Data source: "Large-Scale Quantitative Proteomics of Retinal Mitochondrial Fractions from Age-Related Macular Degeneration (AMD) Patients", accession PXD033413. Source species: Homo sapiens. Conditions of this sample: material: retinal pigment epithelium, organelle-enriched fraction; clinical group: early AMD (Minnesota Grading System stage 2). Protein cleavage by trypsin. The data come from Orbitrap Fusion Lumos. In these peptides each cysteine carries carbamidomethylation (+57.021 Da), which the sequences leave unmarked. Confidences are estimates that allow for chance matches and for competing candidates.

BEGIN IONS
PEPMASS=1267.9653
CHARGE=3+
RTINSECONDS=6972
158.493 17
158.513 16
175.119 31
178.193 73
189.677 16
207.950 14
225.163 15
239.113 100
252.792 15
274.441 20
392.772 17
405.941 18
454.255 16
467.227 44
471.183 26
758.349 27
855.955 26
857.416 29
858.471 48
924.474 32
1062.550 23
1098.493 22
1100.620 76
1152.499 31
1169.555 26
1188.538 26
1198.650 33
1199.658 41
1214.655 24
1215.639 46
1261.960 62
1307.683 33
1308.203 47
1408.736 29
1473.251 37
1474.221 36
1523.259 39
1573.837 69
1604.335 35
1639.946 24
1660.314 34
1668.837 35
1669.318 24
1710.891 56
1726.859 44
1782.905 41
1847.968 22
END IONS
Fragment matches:
* 175.119 = y1
* 239.113 = b2
* 467.227 = b4
* 758.349 = b6
* 855.955 = y15^2
* 857.416 = b7
* 858.471 = y7
* 924.474 = y16^2
* 1062.550 = y18^2
* 1100.620 = y9
* 1188.538 = b10
* 1215.639 = y10
* 1261.960 = p-H2O^3
* 1307.683 = y22^2
* 1408.736 = y24^2
* 1473.251 = y25^2
* 1573.837 = y14
* 1604.335 = y27^2
* 1710.891 = y15
* 1847.968 = y16
Peptide matches:
1. HTLDQYVESDYTLLYLHHGLTSDNKPSLSWLR, probability 0.90
PTMs: none
Theoretical neutral mass: 3800.8798 Da
Precursor mass error: -1.5 ppm
From protein: Rho GTPase-activating protein 1 (ARHGAP1, Q07960)
Location: 110-141
Taxon: Homo sapiens
Observed mass: 3800.874 Da
Stretches of unproven order: H1-T2, L3-D4, S9-D10, Y11-L14, Y15-L16, G19-S22, N24-K25, P26-L31